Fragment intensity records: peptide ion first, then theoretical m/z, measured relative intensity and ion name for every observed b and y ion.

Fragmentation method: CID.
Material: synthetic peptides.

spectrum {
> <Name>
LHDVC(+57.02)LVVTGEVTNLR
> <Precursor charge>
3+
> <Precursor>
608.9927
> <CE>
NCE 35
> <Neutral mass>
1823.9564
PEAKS
moz:600.851, intensity:100, assignment:y11++
moz:503.294, intensity:59, assignment:y4
moz:519.276, intensity:48, assignment:b9++
moz:661.842, intensity:41, assignment:b12++
moz:712.366, intensity:39, assignment:b13++
moz:788.426, intensity:37, assignment:y7
moz:602.362, intensity:34, assignment:y5
moz:468.752, intensity:32, assignment:b8++
moz:731.405, intensity:32, assignment:y6
moz:769.388, intensity:32, assignment:b14++
moz:402.246, intensity:25, assignment:y3
moz:889.474, intensity:20, assignment:y8
moz:419.218, intensity:18, assignment:b7++
moz:837.429, intensity:18, assignment:b7
moz:445.241, intensity:15, assignment:y8++
moz:494.775, intensity:15, assignment:y9++
moz:936.497, intensity:14, assignment:b8
moz:288.203, intensity:11, assignment:y2
moz:547.787, intensity:11, assignment:b10++
moz:825.930, intensity:8, assignment:b15++
moz:988.542, intensity:8, assignment:y9
moz:394.717, intensity:7, assignment:y7++
moz:544.309, intensity:7, assignment:y10++
moz:612.308, intensity:7, assignment:b11++
moz:738.360, intensity:7, assignment:b6
moz:369.684, intensity:6, assignment:b6++
moz:625.276, intensity:6, assignment:b5
moz:856.443, intensity:6, assignment:y15++
moz:252.150, intensity:4, assignment:y4++
moz:465.246, intensity:4, assignment:b4
moz:730.401, intensity:4, assignment:y13++
moz:175.119, intensity:3, assignment:y1
moz:313.142, intensity:3, assignment:b5++
moz:680.866, intensity:3, assignment:y12++
moz:1223.609, intensity:3, assignment:b11
moz:183.592, intensity:1, assignment:b3++
moz:251.150, intensity:1, assignment:b2
moz:301.685, intensity:1, assignment:y5++
moz:366.177, intensity:1, assignment:b3
moz:1037.545, intensity:1, assignment:b9
}

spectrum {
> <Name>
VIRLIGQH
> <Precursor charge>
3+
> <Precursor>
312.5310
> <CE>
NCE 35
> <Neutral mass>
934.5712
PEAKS
moz:418.759, intensity:100, assignment:y7++
moz:284.135, intensity:81, assignment:y2
moz:362.217, intensity:81, assignment:y6++
moz:341.157, intensity:42, assignment:y3
moz:185.134, intensity:24, assignment:b3++
moz:298.218, intensity:13, assignment:b5++
moz:156.077, intensity:9, assignment:y1
moz:213.160, intensity:9, assignment:b2
moz:227.624, intensity:7, assignment:y4++
moz:482.345, intensity:7, assignment:b4
moz:241.676, intensity:4, assignment:b4++
moz:454.241, intensity:3, assignment:y4
moz:369.261, intensity:2, assignment:b3
}

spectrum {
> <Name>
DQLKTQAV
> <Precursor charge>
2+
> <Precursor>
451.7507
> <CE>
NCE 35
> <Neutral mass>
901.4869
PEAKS
moz:659.409, intensity:100, assignment:y6
moz:393.211, intensity:63, assignment:b7++
moz:244.093, intensity:62, assignment:b2
moz:546.325, intensity:56, assignment:y5
moz:785.415, intensity:48, assignment:b7
moz:357.177, intensity:35, assignment:b3
moz:418.230, intensity:33, assignment:y4
moz:714.378, intensity:27, assignment:b6
moz:394.237, intensity:22, assignment:y7++
moz:189.123, intensity:12, assignment:y2
moz:485.272, intensity:6, assignment:b4
moz:586.320, intensity:4, assignment:b5
moz:243.140, intensity:2, assignment:b4++
moz:317.182, intensity:2, assignment:y3
moz:330.208, intensity:2, assignment:y6++
}

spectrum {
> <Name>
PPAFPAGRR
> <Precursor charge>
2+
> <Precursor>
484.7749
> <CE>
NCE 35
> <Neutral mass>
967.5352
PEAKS
moz:436.248, intensity:100, assignment:y8++
moz:175.119, intensity:61, assignment:y1
moz:556.331, intensity:59, assignment:y5
moz:794.431, intensity:55, assignment:b8
moz:413.218, intensity:54, assignment:b4
moz:388.242, intensity:40, assignment:y3
moz:459.279, intensity:21, assignment:y4
moz:266.150, intensity:12, assignment:b3
moz:352.204, intensity:12, assignment:y6++
moz:397.719, intensity:11, assignment:b8++
moz:278.669, intensity:9, assignment:y5++
moz:331.220, intensity:9, assignment:y2
moz:638.330, intensity:9, assignment:b7
moz:703.400, intensity:9, assignment:y6
moz:581.308, intensity:7, assignment:b6
moz:774.437, intensity:7, assignment:y7
moz:871.490, intensity:7, assignment:y8
moz:195.113, intensity:6, assignment:b2
moz:510.271, intensity:5, assignment:b5
moz:230.143, intensity:2, assignment:y4++
}

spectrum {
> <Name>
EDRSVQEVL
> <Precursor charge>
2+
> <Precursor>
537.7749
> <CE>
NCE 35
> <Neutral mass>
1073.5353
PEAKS
moz:472.228, intensity:100, assignment:b8++
moz:473.254, intensity:20, assignment:y8++
moz:422.693, intensity:18, assignment:b7++
moz:844.380, intensity:18, assignment:b7
moz:715.337, intensity:8, assignment:b6
moz:943.448, intensity:8, assignment:b8
moz:231.170, intensity:5, assignment:y2
moz:488.271, intensity:4, assignment:y4
moz:587.340, intensity:4, assignment:y5
moz:358.172, intensity:2, assignment:b6++
moz:360.213, intensity:2, assignment:y3
moz:401.178, intensity:1, assignment:b3
}

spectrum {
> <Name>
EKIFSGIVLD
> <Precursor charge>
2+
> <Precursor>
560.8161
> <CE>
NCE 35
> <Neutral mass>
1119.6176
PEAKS
moz:874.503, intensity:100, assignment:b8
moz:494.297, intensity:91, assignment:b9++
moz:247.129, intensity:68, assignment:y2
moz:346.197, intensity:39, assignment:y3
moz:775.435, intensity:38, assignment:b7
moz:603.335, intensity:33, assignment:y6
moz:518.297, intensity:28, assignment:b4
moz:863.487, intensity:24, assignment:y8
moz:437.755, intensity:23, assignment:b8++
moz:516.303, intensity:18, assignment:y5
moz:750.403, intensity:18, assignment:y7
moz:371.229, intensity:11, assignment:b3
moz:605.329, intensity:11, assignment:b5
moz:987.587, intensity:11, assignment:b9
moz:459.281, intensity:6, assignment:y4
moz:258.145, intensity:5, assignment:b2
moz:662.351, intensity:3, assignment:b6
moz:496.295, intensity:2, assignment:y9++
moz:388.221, intensity:1, assignment:b7++
}

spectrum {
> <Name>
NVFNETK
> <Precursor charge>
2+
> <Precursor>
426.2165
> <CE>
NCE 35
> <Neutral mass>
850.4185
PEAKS
moz:638.314, intensity:100, assignment:y5
moz:214.119, intensity:26, assignment:b2
moz:604.273, intensity:20, assignment:b5
moz:491.246, intensity:6, assignment:y4
moz:248.160, intensity:3, assignment:y2
moz:361.187, intensity:3, assignment:b3
moz:369.195, intensity:3, assignment:y6++
moz:377.203, intensity:2, assignment:y3
}

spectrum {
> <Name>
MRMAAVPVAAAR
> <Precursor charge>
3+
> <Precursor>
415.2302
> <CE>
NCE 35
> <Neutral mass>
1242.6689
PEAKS
moz:292.679, intensity:100, assignment:y6++
moz:660.332, intensity:40, assignment:b6
moz:330.670, intensity:20, assignment:b6++
moz:584.352, intensity:19, assignment:y6
moz:317.193, intensity:15, assignment:y3
moz:379.196, intensity:10, assignment:b7++
moz:388.230, intensity:10, assignment:y4
moz:428.730, intensity:5, assignment:b8++
moz:487.299, intensity:4, assignment:y5
moz:561.264, intensity:4, assignment:b5
moz:464.249, intensity:3, assignment:b9++
moz:342.214, intensity:2, assignment:y7++
moz:499.767, intensity:1, assignment:b10++
}

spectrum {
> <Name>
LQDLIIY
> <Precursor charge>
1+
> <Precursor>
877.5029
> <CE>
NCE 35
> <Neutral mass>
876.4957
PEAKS
moz:696.429, intensity:100, assignment:b6
moz:583.345, intensity:86, assignment:b5
moz:470.261, intensity:24, assignment:b4
moz:357.177, intensity:16, assignment:b3
moz:521.333, intensity:3, assignment:y4
moz:295.165, intensity:1, assignment:y2
moz:408.249, intensity:1, assignment:y3
moz:636.360, intensity:1, assignment:y5
moz:764.419, intensity:1, assignment:y6
}

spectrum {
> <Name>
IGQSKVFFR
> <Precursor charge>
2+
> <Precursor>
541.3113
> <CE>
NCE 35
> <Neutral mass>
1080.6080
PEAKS
moz:484.769, intensity:100, assignment:y8++
moz:568.324, intensity:43, assignment:y4
moz:783.451, intensity:37, assignment:y6
moz:469.256, intensity:32, assignment:y3
moz:696.419, intensity:18, assignment:y5
moz:456.259, intensity:12, assignment:y7++
moz:907.504, intensity:11, assignment:b8
moz:322.187, intensity:8, assignment:y2
moz:613.367, intensity:8, assignment:b6
moz:175.119, intensity:7, assignment:y1
moz:514.298, intensity:7, assignment:b5
moz:299.171, intensity:6, assignment:b3
moz:386.203, intensity:5, assignment:b4
moz:760.435, intensity:4, assignment:b7
moz:911.510, intensity:4, assignment:y7
moz:968.531, intensity:4, assignment:y8
moz:392.229, intensity:3, assignment:y6++
moz:171.113, intensity:2, assignment:b2
}

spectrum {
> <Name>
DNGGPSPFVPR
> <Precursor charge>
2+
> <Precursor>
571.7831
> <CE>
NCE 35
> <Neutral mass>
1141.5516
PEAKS
moz:272.172, intensity:100, assignment:y2
moz:799.446, intensity:57, assignment:y7
moz:871.394, intensity:53, assignment:b9
moz:615.361, intensity:49, assignment:y5
moz:441.173, intensity:32, assignment:b5
moz:514.270, intensity:22, assignment:y10++
moz:371.240, intensity:21, assignment:y3
moz:913.489, intensity:21, assignment:y9
moz:400.227, intensity:19, assignment:y7++
moz:457.248, intensity:19, assignment:y9++
moz:344.120, intensity:18, assignment:b4
moz:528.205, intensity:16, assignment:b6
moz:230.077, intensity:13, assignment:b2
moz:856.468, intensity:13, assignment:y8
moz:702.393, intensity:6, assignment:y6
moz:772.326, intensity:6, assignment:b8
moz:175.119, intensity:4, assignment:y1
moz:287.099, intensity:4, assignment:b3
moz:308.184, intensity:3, assignment:y5++
moz:428.737, intensity:3, assignment:y8++
moz:518.309, intensity:3, assignment:y4
moz:968.447, intensity:1, assignment:b10
}

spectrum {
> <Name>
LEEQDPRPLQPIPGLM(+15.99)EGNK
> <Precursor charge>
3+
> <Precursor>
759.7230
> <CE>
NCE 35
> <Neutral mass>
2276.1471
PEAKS
moz:861.413, intensity:100, assignment:y8
moz:708.878, intensity:81, assignment:b12++
moz:831.953, intensity:81, assignment:y15++
moz:1018.018, intensity:30, assignment:y18++
moz:431.210, intensity:20, assignment:y8++
moz:615.262, intensity:18, assignment:b5
moz:1071.550, intensity:18, assignment:y10
moz:603.809, intensity:16, assignment:b10++
moz:1206.611, intensity:13, assignment:b10
moz:652.336, intensity:11, assignment:b11++
moz:889.467, intensity:10, assignment:y16++
moz:953.496, intensity:9, assignment:y17++
moz:536.279, intensity:7, assignment:y10++
moz:1416.748, intensity:5, assignment:b12
moz:594.255, intensity:4, assignment:y5
moz:705.376, intensity:4, assignment:y13++
moz:707.339, intensity:4, assignment:y6
moz:1078.553, intensity:4, assignment:b9
moz:243.134, intensity:3, assignment:b2
moz:500.235, intensity:3, assignment:b4
moz:868.416, intensity:3, assignment:b7
moz:1009.007, intensity:3, assignment:b18++
moz:1082.539, intensity:3, assignment:y19++
moz:372.177, intensity:2, assignment:b3
moz:539.780, intensity:2, assignment:b9++
moz:600.308, intensity:2, assignment:y11++
moz:965.469, intensity:2, assignment:b8
moz:974.498, intensity:2, assignment:y9
moz:483.238, intensity:1, assignment:b8++
moz:712.315, intensity:1, assignment:b6
moz:783.427, intensity:1, assignment:y14++
moz:842.457, intensity:1, assignment:b15++
}

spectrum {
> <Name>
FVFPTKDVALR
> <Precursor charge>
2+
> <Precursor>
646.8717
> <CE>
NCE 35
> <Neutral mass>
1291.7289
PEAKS
moz:523.803, intensity:100, assignment:y9++
moz:899.531, intensity:54, assignment:y8
moz:450.269, intensity:37, assignment:y8++
moz:458.309, intensity:16, assignment:y4
moz:573.336, intensity:13, assignment:y5
moz:247.144, intensity:12, assignment:b2
moz:1046.599, intensity:11, assignment:y9
moz:802.478, intensity:8, assignment:y7
moz:835.435, intensity:7, assignment:b7
moz:701.430, intensity:6, assignment:y6
moz:394.213, intensity:3, assignment:b3
moz:401.743, intensity:3, assignment:y7++
moz:359.240, intensity:2, assignment:y3
moz:1118.625, intensity:2, assignment:b10
moz:288.203, intensity:1, assignment:y2
moz:351.219, intensity:1, assignment:y6++
}

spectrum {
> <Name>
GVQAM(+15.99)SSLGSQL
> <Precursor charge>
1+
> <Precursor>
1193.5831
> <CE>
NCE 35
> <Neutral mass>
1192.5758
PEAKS
moz:1062.488, intensity:100, assignment:b11
moz:790.376, intensity:46, assignment:b8
moz:934.430, intensity:39, assignment:b10
moz:1037.493, intensity:27, assignment:y10
moz:847.398, intensity:22, assignment:b9
moz:909.435, intensity:22, assignment:y9
moz:691.362, intensity:19, assignment:y7
moz:838.398, intensity:14, assignment:y8
moz:677.292, intensity:10, assignment:b7
moz:590.260, intensity:7, assignment:b6
moz:604.330, intensity:7, assignment:y6
moz:503.228, intensity:6, assignment:b5
moz:517.298, intensity:4, assignment:y5
moz:347.193, intensity:1, assignment:y3
}